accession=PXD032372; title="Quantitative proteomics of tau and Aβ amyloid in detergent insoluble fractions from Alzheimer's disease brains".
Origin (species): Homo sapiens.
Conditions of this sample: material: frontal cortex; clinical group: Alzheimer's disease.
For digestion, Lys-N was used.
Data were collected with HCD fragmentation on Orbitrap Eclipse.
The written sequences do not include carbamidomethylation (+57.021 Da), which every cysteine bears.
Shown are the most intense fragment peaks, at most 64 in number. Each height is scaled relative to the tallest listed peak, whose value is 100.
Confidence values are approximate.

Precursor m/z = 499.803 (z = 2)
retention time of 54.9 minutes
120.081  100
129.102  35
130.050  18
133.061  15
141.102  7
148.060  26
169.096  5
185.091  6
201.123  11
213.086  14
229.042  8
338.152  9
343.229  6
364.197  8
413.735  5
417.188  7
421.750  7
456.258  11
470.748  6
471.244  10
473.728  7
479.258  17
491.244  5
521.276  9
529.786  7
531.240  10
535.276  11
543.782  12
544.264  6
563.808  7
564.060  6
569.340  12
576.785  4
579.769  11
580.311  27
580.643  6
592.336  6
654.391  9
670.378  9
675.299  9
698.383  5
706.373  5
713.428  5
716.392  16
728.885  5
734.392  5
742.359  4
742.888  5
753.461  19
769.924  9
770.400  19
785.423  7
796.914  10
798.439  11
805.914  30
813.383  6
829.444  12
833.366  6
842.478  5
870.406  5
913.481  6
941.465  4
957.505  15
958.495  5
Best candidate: KGQIINVLN
Conf.: good
Modifications: none
Molecular formula: C44H79N13O13
Explained intensity: 7%
Bond coverage: 3 of 8
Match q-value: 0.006
Species: Homo sapiens
Residues the ladder does not order: K1-N6
Fragment ions:
120.081  100 [n/a]
129.102  35 [n/a]
130.050  18 [n/a]
133.061  15 [y1]
141.102  7 [n/a]
148.060  26 [n/a]
169.096  5 [b2-17]
185.091  6 [n/a]
201.123  11 [n/a]
213.086  14 [n/a]
229.042  8 [n/a]
338.152  9 [n/a]
343.229  6 [n/a]
364.197  8 [n/a]
413.735  5 [n/a]
417.188  7 [n/a]
421.750  7 [n/a]
456.258  11 [n/a]
470.748  6 [n/a]
471.244  10 [n/a]
473.728  7 [n/a]
479.258  17 [n/a]
491.244  5 [n/a]
521.276  9 [n/a]
529.786  7 [n/a]
531.240  10 [n/a]
535.276  11 [n/a]
543.782  12 [n/a]
544.264  6 [n/a]
563.808  7 [n/a]
564.060  6 [n/a]
569.340  12 [n/a]
576.785  4 [n/a]
579.769  11 [n/a]
580.311  27 [n/a]
580.643  6 [n/a]
592.336  6 [n/a]
654.391  9 [b6]
670.378  9 [n/a]
675.299  9 [n/a]
698.383  5 [n/a]
706.373  5 [n/a]
713.428  5 [n/a]
716.392  16 [n/a]
728.885  5 [n/a]
734.392  5 [n/a]
742.359  4 [n/a]
742.888  5 [n/a]
753.461  19 [b7]
769.924  9 [n/a]
770.400  19 [n/a]
785.423  7 [n/a]
796.914  10 [n/a]
798.439  11 [n/a]
805.914  30 [n/a]
813.383  6 [n/a]
829.444  12 [n/a]
833.366  6 [n/a]
842.478  5 [n/a]
870.406  5 [n/a]
913.481  6 [n/a]
941.465  4 [n/a]
957.505  15 [n/a]
958.495  5 [n/a]